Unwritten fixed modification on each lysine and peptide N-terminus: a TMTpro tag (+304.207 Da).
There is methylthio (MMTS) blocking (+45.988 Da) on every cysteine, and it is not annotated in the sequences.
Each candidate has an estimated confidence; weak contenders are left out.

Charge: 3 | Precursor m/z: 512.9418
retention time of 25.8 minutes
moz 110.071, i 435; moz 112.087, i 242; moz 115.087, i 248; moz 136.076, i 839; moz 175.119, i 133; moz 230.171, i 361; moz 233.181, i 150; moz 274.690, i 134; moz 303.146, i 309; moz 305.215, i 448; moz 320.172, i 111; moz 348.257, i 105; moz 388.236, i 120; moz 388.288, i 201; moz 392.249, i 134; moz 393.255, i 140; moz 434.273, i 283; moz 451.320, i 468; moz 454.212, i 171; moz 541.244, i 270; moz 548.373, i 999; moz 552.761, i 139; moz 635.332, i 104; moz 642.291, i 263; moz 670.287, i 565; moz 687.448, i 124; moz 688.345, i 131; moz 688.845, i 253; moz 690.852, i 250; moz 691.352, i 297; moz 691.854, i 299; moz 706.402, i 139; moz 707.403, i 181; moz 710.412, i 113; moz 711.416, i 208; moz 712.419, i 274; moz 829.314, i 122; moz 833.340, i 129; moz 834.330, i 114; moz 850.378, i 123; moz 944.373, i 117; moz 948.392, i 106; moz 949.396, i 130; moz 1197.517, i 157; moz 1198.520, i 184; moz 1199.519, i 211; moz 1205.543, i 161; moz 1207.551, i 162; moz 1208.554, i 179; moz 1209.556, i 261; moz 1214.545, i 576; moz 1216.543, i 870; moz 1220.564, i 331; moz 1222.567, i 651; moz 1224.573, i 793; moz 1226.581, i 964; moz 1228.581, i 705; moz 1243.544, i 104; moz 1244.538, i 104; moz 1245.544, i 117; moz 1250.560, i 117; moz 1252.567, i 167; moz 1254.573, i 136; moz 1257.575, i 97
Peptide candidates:
1) CSEYRPK, probability 0.99
Modified residues: only the fixed ones; Molecular formula: C54[13C]14H111N13[15N]4O18S2; Calculated monoisotopic mass: 1535.8086 Da; Error: -3.2 ppm; Share of listed intensity explained: 27%; Backbone bonds with an ion: 5 of 6; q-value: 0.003; Neutral mass: 1535.804 Da; Stretches of unproven order: Y4-R5
Marked peaks: 548.373 y2; 136.076 imm(Y); 670.287 b3; 451.320 y1; 305.215 intact tag; 434.273 y4++; 541.244 b2; 642.291 a3; 112.087 imm(R-NH3); 454.212 b1; 274.690 y2++; 687.448 y3-NH3

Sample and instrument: Organism(s): Homo sapiens. Sample details: strain: LNCaP; material: nuclear lysate. Digestion enzyme: trypsin. Setup: Orbitrap Exploris 480, HCD.